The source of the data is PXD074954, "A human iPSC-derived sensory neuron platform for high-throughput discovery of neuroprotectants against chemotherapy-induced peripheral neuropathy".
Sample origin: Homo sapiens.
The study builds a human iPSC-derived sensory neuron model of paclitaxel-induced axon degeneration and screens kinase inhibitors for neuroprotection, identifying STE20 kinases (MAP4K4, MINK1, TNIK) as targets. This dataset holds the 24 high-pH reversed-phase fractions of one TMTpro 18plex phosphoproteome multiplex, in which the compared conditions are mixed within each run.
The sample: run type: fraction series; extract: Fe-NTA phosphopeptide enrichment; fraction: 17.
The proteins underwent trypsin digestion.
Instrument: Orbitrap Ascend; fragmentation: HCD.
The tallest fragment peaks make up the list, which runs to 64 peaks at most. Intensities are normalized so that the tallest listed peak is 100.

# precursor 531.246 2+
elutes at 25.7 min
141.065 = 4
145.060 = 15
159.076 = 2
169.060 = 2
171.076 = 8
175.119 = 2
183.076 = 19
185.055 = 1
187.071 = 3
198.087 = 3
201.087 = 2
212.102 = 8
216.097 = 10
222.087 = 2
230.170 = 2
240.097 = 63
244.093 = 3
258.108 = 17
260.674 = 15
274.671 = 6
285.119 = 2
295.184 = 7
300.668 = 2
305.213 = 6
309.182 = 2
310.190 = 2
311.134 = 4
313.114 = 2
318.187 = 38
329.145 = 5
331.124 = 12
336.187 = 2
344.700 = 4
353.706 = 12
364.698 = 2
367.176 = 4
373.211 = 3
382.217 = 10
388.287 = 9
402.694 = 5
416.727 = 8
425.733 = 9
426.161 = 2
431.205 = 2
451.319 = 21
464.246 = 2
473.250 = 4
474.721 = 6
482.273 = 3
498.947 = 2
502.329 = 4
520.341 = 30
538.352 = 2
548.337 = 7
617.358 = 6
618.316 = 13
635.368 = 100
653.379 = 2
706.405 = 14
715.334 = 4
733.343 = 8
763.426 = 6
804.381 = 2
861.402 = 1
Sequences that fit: {"[+42.0106]-ASGADS[+79.9663]K[+304.2071]": 0.99}
Formula: C34[13C]7H70N9[15N]2O19P
Theoretical neutral mass: 1060.4763 Da
Matched intensity: 71%
Measured neutral mass: 1060.477 Da
Assignments: 451.319 [y1]; 618.316 [y2]; 733.343 [y3]; 804.381 [y4]; 402.694 [y4++]; 861.402 [y5]; 431.205 [y5++]; 474.721 [y6++]; 201.087 [b2]; 258.108 [b3]; 329.145 [b4]; 520.341 [y2-H3PO4]; 635.368 [y3-H3PO4]; 715.334 [y3-H2O]; 706.405 [y4-H3PO4]; 353.706 [y4-H3PO4++]; 763.426 [y5-H3PO4]; 382.217 [y5-H3PO4++]; 425.733 [y6-H3PO4++]; 183.076 [b2-H2O]; 240.097 [b3-H2O]; 311.134 [b4-H2O]; 426.161 [b5-H2O]; 145.060 [int(SG)]; 159.076 [int(AD-CO)]; 187.071 [int(AD)]; 198.087 [int(SGA-H2O)]; 216.097 [int(SGA)]; 244.093 [int(GAD)]; 331.124 [int(SGAD)]; 305.213 [intact tag]